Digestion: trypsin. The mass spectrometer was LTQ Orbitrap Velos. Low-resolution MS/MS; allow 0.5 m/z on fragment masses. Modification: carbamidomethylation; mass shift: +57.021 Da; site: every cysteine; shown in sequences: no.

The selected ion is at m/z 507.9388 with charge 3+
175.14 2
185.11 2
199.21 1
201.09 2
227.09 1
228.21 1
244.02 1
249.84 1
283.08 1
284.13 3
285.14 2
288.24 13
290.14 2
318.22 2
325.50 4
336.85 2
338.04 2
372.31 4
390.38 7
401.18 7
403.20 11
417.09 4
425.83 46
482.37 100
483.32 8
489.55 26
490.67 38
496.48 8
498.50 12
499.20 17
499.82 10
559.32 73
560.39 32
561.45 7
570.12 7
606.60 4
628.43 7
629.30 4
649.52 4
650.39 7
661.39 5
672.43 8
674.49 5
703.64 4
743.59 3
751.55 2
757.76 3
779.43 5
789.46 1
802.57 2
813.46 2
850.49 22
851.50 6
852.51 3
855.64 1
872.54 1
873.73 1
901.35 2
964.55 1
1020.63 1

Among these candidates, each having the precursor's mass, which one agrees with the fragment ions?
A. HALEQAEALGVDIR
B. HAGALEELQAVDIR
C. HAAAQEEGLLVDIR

HALEQAEALGVDIR, listed as A. How many b and y ions does each candidate match? 19 for A, 9 for B and 6 for C.

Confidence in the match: firm
Identified fragments: 288.24 y2, 290.14 b5^2+, 336.85 y6^2+, 372.31 y7^2+, 390.38 b7^2+, 403.20 y3, 425.83 b8^2+, 482.37 b9^2+, 559.32 y5, 650.39 b6, 672.43 y6, 674.49 b13^2+, 743.59 y7, 779.43 b7, 850.49 b8, 851.50 b8 M+1, 872.54 y8